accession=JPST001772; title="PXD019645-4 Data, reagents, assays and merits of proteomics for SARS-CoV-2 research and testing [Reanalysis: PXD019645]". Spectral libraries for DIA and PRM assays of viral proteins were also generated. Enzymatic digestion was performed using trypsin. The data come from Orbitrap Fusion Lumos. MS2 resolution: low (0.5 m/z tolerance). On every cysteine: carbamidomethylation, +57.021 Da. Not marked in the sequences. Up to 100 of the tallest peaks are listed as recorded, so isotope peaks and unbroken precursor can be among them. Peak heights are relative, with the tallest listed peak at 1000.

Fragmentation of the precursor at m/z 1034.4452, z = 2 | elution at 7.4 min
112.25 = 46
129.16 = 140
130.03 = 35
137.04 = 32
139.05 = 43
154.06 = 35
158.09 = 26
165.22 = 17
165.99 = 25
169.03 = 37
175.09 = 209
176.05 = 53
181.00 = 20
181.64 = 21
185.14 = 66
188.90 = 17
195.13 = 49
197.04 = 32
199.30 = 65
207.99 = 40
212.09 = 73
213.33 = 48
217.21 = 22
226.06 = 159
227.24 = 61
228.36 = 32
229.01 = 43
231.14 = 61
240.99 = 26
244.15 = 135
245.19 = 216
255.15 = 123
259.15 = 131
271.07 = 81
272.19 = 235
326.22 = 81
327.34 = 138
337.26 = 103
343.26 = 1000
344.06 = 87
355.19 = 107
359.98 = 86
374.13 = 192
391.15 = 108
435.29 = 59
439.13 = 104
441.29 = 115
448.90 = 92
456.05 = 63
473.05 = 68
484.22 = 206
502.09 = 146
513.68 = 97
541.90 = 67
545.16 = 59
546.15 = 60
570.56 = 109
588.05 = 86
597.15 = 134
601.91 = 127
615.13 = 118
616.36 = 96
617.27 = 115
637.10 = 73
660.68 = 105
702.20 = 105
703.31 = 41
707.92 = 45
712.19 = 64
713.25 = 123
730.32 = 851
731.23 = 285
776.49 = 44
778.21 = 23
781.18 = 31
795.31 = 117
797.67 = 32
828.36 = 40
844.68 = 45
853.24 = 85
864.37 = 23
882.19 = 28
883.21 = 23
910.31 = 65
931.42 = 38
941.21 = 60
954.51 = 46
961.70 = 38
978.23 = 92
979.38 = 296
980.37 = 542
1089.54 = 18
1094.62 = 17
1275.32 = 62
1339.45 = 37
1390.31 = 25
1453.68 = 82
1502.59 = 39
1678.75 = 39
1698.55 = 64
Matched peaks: y1 at 175.09, y2 at 272.19, y3 at 343.26, y5 at 545.16, y7 at 795.31, y9 at 979.38, y13 at 1453.68, b2 at 244.15, b4 at 502.09, b5 at 615.13, b6 at 730.32, b9 at 1089.54, y1-17 at 158.09, y2-17 at 255.15, y3-17 at 326.22, y8-18 at 864.37, y15-17 at 1678.75, b2-18 at 226.06, b3-18 at 355.19, b4-18 at 484.22, b5-18 at 597.15, b6-17 at 713.25, b6+i at 731.23
Best hit: KDEELDPM[Oxidation]DPSSYSDAPR (confident)
Formula: C85H130N22O36S | Error: +1.0 ppm | Order not fixed by the main ion series: K1-D2, P7-D9, P10-S11, S12-Y13, S14-D15